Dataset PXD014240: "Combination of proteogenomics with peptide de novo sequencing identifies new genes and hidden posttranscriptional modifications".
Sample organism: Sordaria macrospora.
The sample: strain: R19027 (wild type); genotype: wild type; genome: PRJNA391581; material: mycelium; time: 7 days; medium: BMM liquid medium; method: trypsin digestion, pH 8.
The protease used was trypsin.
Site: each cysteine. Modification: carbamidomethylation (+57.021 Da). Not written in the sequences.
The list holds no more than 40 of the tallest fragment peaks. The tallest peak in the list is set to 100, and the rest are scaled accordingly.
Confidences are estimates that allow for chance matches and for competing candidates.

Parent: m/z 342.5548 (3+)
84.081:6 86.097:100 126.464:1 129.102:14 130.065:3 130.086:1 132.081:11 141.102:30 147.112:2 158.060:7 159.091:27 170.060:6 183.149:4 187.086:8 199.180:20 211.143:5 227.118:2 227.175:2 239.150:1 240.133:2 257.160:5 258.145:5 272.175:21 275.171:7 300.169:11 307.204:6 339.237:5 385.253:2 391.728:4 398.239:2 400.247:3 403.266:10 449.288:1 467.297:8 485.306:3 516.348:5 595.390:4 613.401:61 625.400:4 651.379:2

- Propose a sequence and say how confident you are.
  LLWPIKQK (99%)

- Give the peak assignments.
  147.112 y1
275.171 y2
403.266 y3
516.348 y4
613.401 y5
307.204 y5^2
400.247 y6^2
227.175 b2
129.102 y1-H2O
130.086 y1-NH3
257.160 y2-H2O
258.145 y2-NH3
385.253 y3-H2O
391.728 y6-NH3^2
199.180 a2
183.149 int(PI-CO)
211.143 int(PI)
272.175 int(LW-CO)
300.169 int(LW)
339.237 int(PIK)
467.297 int(PIKQ)
84.081 immonium K-NH3
86.097 immonium L/I
159.091 immonium W

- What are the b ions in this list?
  b2.